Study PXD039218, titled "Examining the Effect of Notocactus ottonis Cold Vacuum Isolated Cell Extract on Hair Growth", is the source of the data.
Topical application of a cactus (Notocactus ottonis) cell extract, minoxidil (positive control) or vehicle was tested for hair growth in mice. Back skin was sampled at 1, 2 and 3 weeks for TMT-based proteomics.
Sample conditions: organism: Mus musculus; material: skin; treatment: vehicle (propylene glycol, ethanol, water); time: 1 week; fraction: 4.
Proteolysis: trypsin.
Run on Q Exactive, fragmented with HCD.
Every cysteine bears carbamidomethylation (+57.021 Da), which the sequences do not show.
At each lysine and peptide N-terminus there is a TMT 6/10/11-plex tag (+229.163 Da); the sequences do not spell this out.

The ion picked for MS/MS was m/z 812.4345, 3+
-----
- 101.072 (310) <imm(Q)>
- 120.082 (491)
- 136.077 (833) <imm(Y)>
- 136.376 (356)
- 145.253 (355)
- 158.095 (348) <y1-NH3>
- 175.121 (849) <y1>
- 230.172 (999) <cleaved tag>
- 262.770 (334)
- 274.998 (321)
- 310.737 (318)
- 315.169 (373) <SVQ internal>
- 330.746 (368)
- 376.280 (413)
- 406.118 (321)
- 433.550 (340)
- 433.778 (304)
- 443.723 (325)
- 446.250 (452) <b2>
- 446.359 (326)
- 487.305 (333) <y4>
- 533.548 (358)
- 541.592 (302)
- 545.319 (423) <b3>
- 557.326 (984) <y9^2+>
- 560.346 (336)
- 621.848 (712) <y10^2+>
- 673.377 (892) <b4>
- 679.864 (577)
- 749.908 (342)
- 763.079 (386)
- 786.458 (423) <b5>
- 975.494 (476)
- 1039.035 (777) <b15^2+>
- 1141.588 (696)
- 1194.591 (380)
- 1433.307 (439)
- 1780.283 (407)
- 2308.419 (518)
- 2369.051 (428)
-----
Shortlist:
  ESVQLYEDEVRELEQALR - confident
Molecular formula: C102[13C]4H172N27[15N]O37 | Theoretical neutral mass: 2434.2543 Da | Error: +11.2 ppm | Matched intensity: 46% | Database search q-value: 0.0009 | Source protein: Synemin (Synm, Q70IV5) | Precursor neutral mass: 2434.282 Da